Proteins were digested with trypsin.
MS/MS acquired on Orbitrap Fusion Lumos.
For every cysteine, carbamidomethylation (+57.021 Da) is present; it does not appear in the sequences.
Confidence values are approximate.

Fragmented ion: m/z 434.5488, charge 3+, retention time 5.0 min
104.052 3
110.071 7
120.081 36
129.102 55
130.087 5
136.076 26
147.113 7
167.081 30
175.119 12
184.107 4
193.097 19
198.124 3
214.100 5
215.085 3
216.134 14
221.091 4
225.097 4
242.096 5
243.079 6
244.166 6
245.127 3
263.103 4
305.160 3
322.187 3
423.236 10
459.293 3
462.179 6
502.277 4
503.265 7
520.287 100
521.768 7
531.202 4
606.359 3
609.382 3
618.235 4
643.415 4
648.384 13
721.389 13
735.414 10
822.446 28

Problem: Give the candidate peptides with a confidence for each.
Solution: QMGYSSKPTFR
ID confidence: 99%
Alternative assignments: none

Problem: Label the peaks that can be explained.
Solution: 520.287 = y4 | 120.081 = Imm-F | 822.446 = y7 | 136.076 = Imm-Y | 193.097 = internal GY-CO | 216.134 = internal SK | 648.384 = y5 | 175.119 = y1 | 423.236 = y3 | 735.414 = y6 | 521.768 = y9++ | 503.265 = y4-NH3 | 462.179 = b4-H2O | 243.079 = b2-NH3 | 242.096 = b2-H2O | 221.091 = internal GY | 502.277 = y4-H2O | 322.187 = y2 | 305.160 = y2-NH3 | 104.052 = Imm-M | 198.124 = internal SK-H2O

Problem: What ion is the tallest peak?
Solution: m/z 520.287 is y4: the last 4 residues (PTFR), charge 1+.

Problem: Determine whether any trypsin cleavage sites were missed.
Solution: Missed cleavages: none.

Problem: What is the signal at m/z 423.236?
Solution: What appears at m/z 423.236 is y3, namely the last 3 residues (TFR), charge 1+.

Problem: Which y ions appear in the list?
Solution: y1, y2, y3, y4, y5, y6, y7 and y9.